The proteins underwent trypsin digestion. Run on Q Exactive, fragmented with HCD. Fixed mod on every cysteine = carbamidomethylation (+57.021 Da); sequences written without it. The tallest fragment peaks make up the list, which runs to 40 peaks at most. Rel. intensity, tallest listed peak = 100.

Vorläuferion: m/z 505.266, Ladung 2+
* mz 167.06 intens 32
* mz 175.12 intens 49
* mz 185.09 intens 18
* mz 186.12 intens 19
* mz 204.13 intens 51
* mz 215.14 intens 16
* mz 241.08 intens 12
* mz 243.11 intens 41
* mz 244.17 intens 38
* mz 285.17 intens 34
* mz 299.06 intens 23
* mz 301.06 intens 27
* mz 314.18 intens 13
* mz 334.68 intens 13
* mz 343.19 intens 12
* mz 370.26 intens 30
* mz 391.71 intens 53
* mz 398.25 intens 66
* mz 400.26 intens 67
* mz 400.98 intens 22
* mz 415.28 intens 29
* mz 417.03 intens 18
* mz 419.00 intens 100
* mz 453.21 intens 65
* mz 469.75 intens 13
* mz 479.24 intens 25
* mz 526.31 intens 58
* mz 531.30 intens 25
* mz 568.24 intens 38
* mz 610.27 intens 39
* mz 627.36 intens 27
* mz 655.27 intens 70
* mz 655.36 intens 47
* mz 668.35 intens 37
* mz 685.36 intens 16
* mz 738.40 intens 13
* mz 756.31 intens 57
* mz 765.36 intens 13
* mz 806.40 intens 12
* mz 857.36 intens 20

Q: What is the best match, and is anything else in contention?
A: AGNVHMPVGK - very high, 99%

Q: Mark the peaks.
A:
204.13: y2+ +GK
400.26: y4+ +PV
531.30: y5+ +M
668.35: y6+ +H
334.68: y6++
469.75: y9++ +GNV
243.11: b3+ +AGN
479.24: b5+ +VH
610.27: b6+ +M
806.40: b8+ +PV
186.12: y2-H2O+

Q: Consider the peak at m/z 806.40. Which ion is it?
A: mz=806.40; ion=b8+; description=the first 8 residues (AGNVHMPV), charge 1+

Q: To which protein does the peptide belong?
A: Large ribosomal subunit protein uL1 (rplA, O67759), residues 172 to 181.

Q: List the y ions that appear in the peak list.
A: y2, y4, y5, y6 and y9.

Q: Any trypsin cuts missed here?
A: No site was missed.